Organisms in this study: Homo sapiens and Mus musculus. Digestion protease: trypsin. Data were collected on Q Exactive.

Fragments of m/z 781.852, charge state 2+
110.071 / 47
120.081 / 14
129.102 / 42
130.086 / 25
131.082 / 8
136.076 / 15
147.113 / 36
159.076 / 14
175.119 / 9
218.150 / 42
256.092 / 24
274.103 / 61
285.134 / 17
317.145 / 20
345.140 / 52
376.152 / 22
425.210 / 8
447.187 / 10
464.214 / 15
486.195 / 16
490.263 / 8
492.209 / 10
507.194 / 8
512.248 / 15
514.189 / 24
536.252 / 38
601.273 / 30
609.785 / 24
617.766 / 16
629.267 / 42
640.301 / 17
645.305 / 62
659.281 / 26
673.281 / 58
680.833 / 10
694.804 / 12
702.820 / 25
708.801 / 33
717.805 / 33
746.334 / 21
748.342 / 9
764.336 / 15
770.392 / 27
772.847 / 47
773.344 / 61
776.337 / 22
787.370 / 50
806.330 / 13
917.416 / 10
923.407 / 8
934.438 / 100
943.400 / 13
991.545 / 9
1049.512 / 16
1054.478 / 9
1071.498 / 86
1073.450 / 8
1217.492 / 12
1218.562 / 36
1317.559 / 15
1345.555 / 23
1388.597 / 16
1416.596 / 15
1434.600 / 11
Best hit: unassigned
Observed mass: 1561.689 Da